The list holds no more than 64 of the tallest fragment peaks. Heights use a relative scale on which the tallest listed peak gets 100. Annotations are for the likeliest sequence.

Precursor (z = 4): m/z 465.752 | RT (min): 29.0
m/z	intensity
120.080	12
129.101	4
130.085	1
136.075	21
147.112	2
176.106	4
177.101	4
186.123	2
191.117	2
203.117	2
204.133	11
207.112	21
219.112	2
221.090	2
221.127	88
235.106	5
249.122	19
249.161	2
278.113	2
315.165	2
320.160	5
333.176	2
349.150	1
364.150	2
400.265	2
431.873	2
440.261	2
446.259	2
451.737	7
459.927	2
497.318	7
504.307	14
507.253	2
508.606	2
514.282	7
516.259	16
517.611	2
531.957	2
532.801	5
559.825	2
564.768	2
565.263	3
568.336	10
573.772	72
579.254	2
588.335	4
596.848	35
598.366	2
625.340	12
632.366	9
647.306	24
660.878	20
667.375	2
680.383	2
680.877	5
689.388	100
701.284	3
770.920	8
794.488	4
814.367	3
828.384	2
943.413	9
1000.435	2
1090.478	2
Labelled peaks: y1+ +K = 147.11, y3+ +PR = 400.27, y4+ +P = 497.32, y4++ = 249.16, y5+ +T = 598.37, y7+ +PV = 794.49, y9++ +GR = 504.31, y10++ +Q = 568.34, y11++ +G = 596.85, y12++ +A = 632.37, y13++ +G = 660.88, y14++ +G = 689.39, y14+++ = 459.93, y15++ +Y = 770.92, y15+++ = 514.28, b2+ +TF = 249.12, b3+ +A = 320.16, y1-H2O+ = 129.10, y1-NH3+ = 130.09, y10-NH3++ = 559.83, y11-NH3++ = 588.34, y14-H2O++ = 680.38, y14-NH3++ = 680.88, b6-H2O+ = 579.25, b12-NH3++ = 573.77, a2+ = 221.13, int. FA-CO = 191.12, int. AY-CO = 207.11, int. FA = 219.11, int. YG = 221.09, int. AY = 235.11, int. YGG = 278.11, int. AYGG = 349.15, imm(F) = 120.08, imm(Y) = 136.08
Call: TFAYGGAGQGRPVTPPRK
Confidence: very likely
Other possibilities: AFTYGGAGQGRPVTPPRK [long shot]
Another sequence also explains some of the peaks.
Share of listed intensity explained: 79%
Cleavages seen: 13 of 17

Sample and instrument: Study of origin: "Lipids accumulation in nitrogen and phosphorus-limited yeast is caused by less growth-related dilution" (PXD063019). Species in the dataset: Yarrowia lipolytica and Rhodotorula toruloides. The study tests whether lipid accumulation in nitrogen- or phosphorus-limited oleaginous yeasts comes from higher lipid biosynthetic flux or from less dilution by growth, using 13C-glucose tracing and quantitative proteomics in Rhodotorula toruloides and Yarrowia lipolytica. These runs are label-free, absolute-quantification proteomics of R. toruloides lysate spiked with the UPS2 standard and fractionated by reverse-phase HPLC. Proteins were cut into peptides with trypsin. Fragmentation type: HCD.